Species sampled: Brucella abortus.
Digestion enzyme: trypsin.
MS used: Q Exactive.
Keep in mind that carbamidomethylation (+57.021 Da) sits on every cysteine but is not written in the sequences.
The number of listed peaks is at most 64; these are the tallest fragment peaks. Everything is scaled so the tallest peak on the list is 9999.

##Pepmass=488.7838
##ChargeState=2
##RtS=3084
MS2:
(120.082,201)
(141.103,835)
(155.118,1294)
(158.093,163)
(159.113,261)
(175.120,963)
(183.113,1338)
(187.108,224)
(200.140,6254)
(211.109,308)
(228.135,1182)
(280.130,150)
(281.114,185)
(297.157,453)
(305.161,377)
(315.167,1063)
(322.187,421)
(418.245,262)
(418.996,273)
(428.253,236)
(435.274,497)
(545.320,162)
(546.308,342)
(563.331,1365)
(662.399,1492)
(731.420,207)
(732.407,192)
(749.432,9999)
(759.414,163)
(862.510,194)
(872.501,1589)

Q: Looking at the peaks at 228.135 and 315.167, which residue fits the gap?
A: For a gap of 87.032, the match is serine (S), with residue mass 87.032.

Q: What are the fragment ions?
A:
F immonium 120.08
y1-NH3+ 158.09
internal SV-CO 159.11
y1+ 175.12
internal SV 187.11
a2+ 200.14
b2-NH3+ 211.11
b2+ 228.14
b3-H2O+ 297.16
y2-NH3+ 305.16
b3+ 315.17
y2+ 322.19
y3-NH3+ 418.25
internal ISVQ 428.25
y3+ 435.27
y4-H2O+ 545.32
y4-NH3+ 546.31
y4+ 563.33
y5+ 662.40
y6-H2O+ 731.42
y6-NH3+ 732.41
y6+ 749.43
y7+ 862.51

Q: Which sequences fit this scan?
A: NISVQIFR
Confidence in the match: 0.99
Close rivals: none close

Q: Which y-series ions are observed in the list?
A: y1, y2, y3, y4, y5, y6 and y7.

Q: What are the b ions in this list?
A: b2 and b3.